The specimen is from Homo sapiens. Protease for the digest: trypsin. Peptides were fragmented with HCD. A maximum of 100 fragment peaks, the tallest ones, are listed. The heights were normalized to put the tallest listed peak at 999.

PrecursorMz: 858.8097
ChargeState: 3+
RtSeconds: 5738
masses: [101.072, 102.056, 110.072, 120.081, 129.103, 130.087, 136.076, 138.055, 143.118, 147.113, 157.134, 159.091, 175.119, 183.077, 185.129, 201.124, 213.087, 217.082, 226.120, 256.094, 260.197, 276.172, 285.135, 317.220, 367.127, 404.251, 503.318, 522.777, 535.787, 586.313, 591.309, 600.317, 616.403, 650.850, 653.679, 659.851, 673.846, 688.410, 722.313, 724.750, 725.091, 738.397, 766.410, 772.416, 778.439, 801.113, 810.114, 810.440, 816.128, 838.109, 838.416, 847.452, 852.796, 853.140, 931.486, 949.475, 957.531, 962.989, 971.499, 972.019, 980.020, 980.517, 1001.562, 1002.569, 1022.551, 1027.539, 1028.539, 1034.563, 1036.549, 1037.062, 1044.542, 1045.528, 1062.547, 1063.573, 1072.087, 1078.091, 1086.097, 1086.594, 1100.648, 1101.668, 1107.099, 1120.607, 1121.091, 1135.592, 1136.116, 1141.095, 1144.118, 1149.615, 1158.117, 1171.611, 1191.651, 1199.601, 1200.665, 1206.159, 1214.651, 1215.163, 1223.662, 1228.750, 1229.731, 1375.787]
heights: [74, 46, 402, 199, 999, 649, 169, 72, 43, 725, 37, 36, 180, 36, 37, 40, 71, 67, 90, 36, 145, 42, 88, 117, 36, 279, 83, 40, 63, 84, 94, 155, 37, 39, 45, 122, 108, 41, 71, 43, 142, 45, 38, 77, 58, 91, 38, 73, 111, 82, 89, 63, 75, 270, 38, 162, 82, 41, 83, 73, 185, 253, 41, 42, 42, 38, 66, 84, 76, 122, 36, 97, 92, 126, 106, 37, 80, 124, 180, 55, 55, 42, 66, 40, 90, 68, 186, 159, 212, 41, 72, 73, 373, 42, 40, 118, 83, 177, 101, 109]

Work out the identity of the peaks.
147.113 = y1 +K, 260.197 = y2 +L, 317.220 = y3 +G, 404.251 = y4 +S, 503.318 = y5 +V, 616.403 = y6 +I, 1001.562 = y9 +NRD, 1100.648 = y10 +V, 1228.750 = y11 +K, 1375.787 = y12 +F, 688.410 = y12²⁺, 722.313 = b6, 949.475 = b8 +VK, 1062.547 = b9 +I, 1199.601 = b10 +H, 600.317 = b10²⁺, 673.846 = b11²⁺ +F, 980.020 = b16²⁺, 1036.549 = b17²⁺ +I, 1086.097 = b18²⁺ +V, 1158.117 = b20²⁺ +SG, 1214.651 = b21²⁺ +L, 129.103 = y1-H2O, 130.087 = y1-NH3, 256.094 = b3-H2O, 1044.542 = b9-H2O, 1045.528 = b9-NH3, 522.777 = b9-H2O²⁺, 591.309 = b10-H2O²⁺, 971.499 = b16-NH3²⁺, 1027.539 = b17-H2O²⁺, 1120.607 = b19-H2O²⁺, 1121.091 = b19-NH3²⁺, 1149.615 = b20-NH3²⁺, 1206.159 = b21-NH3²⁺, 102.056 = a1, 1034.563 = a9, 852.796 = precursor-H2O³⁺, 853.140 = precursor-NH3³⁺, 217.082 = SE internal, 276.172 = FK internal, 285.135 = HF internal, 110.072 = H immonium, 120.081 = F immonium, 136.076 = Y immonium, 980.517 = b16²⁺ M+1, 1002.569 = y9 M+1, 1086.594 = b18²⁺ M+1

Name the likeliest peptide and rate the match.
EGSEYRVKIHFKVNRDIVSGLK
P(correct): 99%
Not ruled out: none